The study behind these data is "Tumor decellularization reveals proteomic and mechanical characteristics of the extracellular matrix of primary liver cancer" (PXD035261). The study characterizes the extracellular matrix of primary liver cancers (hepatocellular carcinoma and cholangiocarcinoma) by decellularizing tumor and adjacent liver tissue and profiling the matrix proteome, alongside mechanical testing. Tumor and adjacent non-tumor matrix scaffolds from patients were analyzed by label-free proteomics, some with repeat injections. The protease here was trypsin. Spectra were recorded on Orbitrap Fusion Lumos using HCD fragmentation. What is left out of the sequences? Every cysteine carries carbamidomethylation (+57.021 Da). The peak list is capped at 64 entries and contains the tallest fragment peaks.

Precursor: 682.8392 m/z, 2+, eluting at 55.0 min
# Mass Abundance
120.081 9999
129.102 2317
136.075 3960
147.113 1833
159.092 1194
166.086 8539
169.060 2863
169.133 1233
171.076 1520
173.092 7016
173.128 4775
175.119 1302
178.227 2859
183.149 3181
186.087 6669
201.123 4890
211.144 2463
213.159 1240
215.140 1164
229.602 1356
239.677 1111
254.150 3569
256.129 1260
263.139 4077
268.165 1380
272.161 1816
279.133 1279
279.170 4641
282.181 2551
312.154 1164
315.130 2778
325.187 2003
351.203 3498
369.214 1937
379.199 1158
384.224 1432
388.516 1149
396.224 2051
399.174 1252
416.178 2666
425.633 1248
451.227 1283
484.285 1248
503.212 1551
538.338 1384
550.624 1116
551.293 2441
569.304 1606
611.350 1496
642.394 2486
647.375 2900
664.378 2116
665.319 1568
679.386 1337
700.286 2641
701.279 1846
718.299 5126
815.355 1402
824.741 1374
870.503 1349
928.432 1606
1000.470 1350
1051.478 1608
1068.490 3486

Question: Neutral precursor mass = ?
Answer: The calculation (m/z − 1.00728) × 2 returns 1363.664 Da.

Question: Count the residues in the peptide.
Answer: Residue count: 13.

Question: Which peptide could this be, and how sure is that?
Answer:
1. GQETSTNPIASIF [very high, 99%]

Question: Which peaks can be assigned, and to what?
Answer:
m/z 120.081: F immonium
m/z 166.086: y1
m/z 169.060: b2-NH3
m/z 186.087: b2
m/z 254.150: internal IAS-H2O
m/z 272.161: internal IAS
m/z 279.170: y2
m/z 282.181: internal PIA
m/z 315.130: b3
m/z 325.187: internal NPI
m/z 369.214: internal PIAS
m/z 396.224: internal NPIA
m/z 416.178: b4
m/z 503.212: b5
m/z 647.375: y6
m/z 700.286: b7-H2O
m/z 701.279: b7-NH3
m/z 718.299: b7
m/z 815.355: b8
m/z 928.432: b9
m/z 1068.490: b11-H2O